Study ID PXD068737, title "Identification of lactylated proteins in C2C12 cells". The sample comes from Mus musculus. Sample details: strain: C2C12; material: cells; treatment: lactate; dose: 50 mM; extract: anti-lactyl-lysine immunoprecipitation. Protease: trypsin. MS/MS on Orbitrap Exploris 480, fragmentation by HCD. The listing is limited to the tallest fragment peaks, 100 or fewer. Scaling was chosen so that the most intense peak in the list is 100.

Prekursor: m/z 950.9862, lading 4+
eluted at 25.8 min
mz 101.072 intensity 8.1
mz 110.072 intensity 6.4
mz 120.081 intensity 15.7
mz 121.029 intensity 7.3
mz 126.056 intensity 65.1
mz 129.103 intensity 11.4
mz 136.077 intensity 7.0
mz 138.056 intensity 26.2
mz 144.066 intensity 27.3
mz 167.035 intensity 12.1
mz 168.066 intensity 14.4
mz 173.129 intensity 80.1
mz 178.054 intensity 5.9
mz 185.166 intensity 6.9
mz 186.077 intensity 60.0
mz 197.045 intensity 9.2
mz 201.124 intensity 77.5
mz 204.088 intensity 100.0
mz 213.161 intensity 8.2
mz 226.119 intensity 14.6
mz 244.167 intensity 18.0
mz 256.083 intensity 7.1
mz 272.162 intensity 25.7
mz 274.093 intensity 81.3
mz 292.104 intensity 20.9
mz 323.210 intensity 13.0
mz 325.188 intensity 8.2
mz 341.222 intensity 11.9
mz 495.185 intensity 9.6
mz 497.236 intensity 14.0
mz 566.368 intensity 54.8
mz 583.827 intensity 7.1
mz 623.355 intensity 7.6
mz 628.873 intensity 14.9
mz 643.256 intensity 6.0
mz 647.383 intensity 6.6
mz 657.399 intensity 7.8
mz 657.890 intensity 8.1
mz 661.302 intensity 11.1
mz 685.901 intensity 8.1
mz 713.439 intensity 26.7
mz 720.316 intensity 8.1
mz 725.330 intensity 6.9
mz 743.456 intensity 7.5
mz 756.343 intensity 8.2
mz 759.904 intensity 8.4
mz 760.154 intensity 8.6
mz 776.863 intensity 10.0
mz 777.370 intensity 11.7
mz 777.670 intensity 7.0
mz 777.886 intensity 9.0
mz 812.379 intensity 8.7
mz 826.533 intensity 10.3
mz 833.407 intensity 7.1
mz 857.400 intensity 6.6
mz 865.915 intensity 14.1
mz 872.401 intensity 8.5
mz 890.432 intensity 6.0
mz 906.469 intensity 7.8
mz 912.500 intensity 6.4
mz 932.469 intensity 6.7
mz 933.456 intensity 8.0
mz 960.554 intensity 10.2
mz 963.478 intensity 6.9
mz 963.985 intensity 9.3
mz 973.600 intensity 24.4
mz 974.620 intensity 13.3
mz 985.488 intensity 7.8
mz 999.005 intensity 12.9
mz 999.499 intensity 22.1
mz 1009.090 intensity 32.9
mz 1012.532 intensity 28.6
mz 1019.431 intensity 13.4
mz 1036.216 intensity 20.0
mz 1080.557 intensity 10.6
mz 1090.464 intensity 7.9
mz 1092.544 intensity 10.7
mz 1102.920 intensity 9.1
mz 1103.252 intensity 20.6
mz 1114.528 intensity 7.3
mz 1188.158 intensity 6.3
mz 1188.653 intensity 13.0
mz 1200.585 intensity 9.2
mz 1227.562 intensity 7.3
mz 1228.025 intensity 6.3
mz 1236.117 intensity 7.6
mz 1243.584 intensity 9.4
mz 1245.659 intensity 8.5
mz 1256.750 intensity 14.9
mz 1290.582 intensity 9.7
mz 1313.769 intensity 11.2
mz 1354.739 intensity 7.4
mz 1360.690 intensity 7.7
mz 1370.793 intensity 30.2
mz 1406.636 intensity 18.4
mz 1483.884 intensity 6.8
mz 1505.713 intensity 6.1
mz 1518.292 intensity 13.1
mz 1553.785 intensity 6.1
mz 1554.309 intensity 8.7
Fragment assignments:
120.081: imm. F
129.103: y1-H2O
138.056: ox HexNAc fragment
144.066: ox HexNAc fragment
168.066: ox HexNAc-2H2O
173.129: a2
186.077: ox HexNAc-H2O
201.124: b2
204.088: ox HexNAc
244.167: y2
272.162: b3
274.093: ox NeuAc-H2O
292.104: ox NeuAc
323.210: int(PPK)
325.188: int(LGGP)
341.222: int(LLGG)
566.368: y5
628.873: y11 2+
647.383: int(PPPELL)
661.302: int(PSTC(cam)SK)
685.901: y13 2+
713.439: y6
826.533: y7
932.469: b9
960.554: y18 2+
973.600: y8
1009.090: y19 2+
1012.532: y28 3+
1036.216: y29 3+
1102.920: Y0 3+
1103.252: Y0 3+ M+1
1188.158: y22 2+
1188.653: y22 2+ M+1
1256.750: y11
1290.582: b12
1313.769: y12
1370.793: y13
1483.884: y14
1518.292: y28 2+
1553.785: y29 2+
Peptide call: TVAPSTC(cam)SKPTC(cam)PPPELLGGPSVFIFPPKPK with O-linked sugar of composition HexNAc1NeuAc1 (+494.175 Da) (unlocalised)
Estimated confidence: good
Observed mass: 3799.916 Da